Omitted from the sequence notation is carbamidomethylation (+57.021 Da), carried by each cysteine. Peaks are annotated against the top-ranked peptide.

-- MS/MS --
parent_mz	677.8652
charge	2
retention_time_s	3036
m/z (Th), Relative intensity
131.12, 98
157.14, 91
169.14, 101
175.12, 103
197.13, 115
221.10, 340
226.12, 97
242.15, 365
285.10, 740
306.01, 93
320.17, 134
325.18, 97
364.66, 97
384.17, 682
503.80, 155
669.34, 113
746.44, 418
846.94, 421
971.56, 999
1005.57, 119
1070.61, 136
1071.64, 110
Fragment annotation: VP-CO internal (169.14), VP internal (197.13), b2-CH4SO (221.10), PQ internal (226.12), b2 (285.10), b3-CH4SO (320.17), VPQ internal (325.18), b3 (384.17), y6 (746.44), y8 (971.56), y9 (1070.61)
Matches:
1. M(ox)HVPQPFEILK, probability 0.70
2. none of these, probability 0.30

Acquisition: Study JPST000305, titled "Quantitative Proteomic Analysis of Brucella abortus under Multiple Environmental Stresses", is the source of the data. The sample material stems from Brucella abortus. Protein cleavage by trypsin. Instrument used: Q Exactive.